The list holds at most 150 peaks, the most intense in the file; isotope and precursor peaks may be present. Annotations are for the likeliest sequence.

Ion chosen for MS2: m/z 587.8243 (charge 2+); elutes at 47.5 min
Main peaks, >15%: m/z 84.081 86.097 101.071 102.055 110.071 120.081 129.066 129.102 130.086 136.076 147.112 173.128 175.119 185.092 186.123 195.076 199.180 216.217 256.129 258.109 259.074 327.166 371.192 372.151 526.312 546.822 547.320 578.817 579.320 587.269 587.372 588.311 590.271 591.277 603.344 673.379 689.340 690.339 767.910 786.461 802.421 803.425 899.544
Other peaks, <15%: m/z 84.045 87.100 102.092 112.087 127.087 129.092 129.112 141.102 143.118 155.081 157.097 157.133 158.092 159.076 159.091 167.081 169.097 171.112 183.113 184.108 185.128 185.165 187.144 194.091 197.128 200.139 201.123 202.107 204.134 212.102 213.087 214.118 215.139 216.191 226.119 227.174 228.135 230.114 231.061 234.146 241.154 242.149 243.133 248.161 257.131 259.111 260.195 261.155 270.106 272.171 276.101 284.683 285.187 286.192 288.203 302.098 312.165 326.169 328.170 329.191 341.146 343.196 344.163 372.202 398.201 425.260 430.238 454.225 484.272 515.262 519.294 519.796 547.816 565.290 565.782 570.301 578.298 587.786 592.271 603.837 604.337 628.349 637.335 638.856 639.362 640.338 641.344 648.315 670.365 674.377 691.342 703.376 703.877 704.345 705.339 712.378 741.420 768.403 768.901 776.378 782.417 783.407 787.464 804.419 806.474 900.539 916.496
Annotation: 175.119 y1 +R; 288.203 y2 +I; 425.260 y3 +H; 526.312 y4 +T; 673.379 y5 +F; 786.461 y6 +L; 899.544 y7 +L; 276.101 b2 +QM[Oxidation]; 158.092 y1-NH3; 212.102 b2-CH4SO; 259.074 b2-NH3; 101.071 a1; 578.817 precursor-H2O^2+; 84.045 immonium Q-NH3; 86.097 immonium L/I; 110.071 immonium H; 112.087 immonium R-NH3; 120.081 immonium F; 129.112 immonium R; 87.100 immonium L/I isotope; 579.320 precursor-H2O^2+ isotope; 674.377 y5 isotope; 787.464 y6 isotope
Assignment: QM[Oxidation]LLFTHIR
Match confidence: 99%
Modified residues: oxidation on M2; Formula: C53H87N15O13S; Monoisotopic mass: 1173.6328 Da; Explained intensity: 25%; Source protein: E3 ubiquitin-protein ligase HUWE1 (Huwe1, Q7TMY8); Location: 254-262; Protein's organism: Mus musculus; Neutral mass: 1173.634 Da; Order not fixed by the main ion series: Q1-M2

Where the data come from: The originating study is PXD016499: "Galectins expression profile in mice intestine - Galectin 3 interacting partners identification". Derived from Mus musculus. Conditions of this sample: strain: C57BL/6; material: jejunum enterocytes. Proteins were digested with trypsin. Dissociation method: HCD.